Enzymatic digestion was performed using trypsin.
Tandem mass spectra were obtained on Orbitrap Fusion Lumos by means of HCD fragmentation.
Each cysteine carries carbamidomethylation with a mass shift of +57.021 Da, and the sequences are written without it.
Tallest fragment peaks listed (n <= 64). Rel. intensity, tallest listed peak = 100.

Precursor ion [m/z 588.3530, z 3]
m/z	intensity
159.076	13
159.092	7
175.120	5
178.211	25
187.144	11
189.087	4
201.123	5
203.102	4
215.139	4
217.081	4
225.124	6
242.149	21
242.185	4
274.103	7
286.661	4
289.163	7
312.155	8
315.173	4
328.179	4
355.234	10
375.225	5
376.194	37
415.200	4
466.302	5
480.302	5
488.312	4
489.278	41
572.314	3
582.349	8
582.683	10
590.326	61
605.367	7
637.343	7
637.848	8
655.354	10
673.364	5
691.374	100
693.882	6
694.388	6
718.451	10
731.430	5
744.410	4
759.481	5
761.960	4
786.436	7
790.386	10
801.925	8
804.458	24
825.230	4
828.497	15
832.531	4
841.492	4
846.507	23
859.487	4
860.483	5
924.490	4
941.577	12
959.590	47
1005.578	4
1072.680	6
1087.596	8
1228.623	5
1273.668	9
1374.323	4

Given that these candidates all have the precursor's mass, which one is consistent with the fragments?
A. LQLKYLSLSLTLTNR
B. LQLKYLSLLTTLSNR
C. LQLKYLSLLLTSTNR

B (LQLKYLSLLTTLSNR).

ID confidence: confident, 99%
Fragment ions: {"y1": 175.120, "int. LT-28": 187.144, "int. LS": 201.123, "int. TT": 203.102, "int. LT": 215.139, "b2-17": 225.124, "b2": 242.149, "int. LK": 242.185, "y5-18(2+)": 286.661, "y2": 289.163, "b3": 355.234, "y3": 376.194, "b4-17": 466.302, "b8(2+)": 480.302, "y4": 489.278, "y5-18": 572.314, "parent-18(3+)": 582.349, "parent-17(3+)": 582.683, "y5": 590.326, "y6-18": 673.364, "y6": 691.374, "b6": 759.481, "y7": 804.458, "b7-18": 828.497, "b7": 846.507, "b8-18": 941.577, "b8": 959.590, "b9": 1072.680}